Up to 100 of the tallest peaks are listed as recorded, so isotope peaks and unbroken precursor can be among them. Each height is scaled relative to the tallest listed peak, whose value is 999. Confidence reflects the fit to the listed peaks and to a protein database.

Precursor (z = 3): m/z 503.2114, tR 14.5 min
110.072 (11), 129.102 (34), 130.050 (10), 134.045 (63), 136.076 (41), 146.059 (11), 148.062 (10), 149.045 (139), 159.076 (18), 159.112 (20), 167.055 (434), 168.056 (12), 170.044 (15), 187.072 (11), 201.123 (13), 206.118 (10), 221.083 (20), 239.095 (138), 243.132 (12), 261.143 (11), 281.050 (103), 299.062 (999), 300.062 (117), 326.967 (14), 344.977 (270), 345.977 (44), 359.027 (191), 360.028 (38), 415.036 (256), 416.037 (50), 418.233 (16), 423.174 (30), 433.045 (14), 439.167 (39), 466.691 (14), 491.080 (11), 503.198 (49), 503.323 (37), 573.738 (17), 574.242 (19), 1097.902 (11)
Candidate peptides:
#1 DAYKDDHSVDIDD - high, 90%
Precursor error: +0.9 ppm | Intensity explained: 7% | Bonds covered: 5 of 12 | Neutral mass: 1506.612 Da
Fragment ions:
134.045: y(1)
187.072: b(2)
423.174: b(7) 2+
466.691: b(8) 2+
573.738: b(10) 2+
159.076: a(2)
110.072: immonium H
136.076: immonium Y
574.242: b(10) 2+ iso1

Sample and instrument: Digest: trypsin. Instrument used: Q Exactive.